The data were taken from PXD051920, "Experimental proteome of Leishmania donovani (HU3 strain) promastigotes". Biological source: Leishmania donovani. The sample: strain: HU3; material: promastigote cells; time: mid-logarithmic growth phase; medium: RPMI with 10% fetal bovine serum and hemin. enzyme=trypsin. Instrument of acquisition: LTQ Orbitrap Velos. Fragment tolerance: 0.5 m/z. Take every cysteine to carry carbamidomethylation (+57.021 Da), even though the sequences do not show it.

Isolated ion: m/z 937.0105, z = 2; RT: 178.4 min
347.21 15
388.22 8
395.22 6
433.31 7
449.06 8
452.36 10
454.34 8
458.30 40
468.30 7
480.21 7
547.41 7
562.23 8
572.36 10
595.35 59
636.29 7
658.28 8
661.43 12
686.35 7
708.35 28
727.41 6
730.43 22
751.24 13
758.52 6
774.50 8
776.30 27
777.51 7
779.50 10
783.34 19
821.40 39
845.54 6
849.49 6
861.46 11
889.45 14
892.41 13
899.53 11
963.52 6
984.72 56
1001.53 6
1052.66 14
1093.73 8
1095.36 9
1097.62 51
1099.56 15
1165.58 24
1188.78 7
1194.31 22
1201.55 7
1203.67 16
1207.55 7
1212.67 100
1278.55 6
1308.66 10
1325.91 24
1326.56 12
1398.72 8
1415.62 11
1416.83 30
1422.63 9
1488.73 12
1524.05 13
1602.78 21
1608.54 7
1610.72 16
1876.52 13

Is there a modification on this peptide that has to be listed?
No, none.

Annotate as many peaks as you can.
y3 458.30; y4 595.35; b6 661.43; y5 708.35; b7-H2O 758.52; b7 776.30; y6 821.40; a8 861.46; b8 889.45; y7 984.72; b9 1052.66; y8 1097.62; b10 1165.58; y9 1212.67; y10-NH3 1308.66; y10 1325.91; b12-NH3 1398.72; b12 1415.62; y11 1488.73

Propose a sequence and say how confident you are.
LGVDYIDLYLIHWPR
Confidence: 99%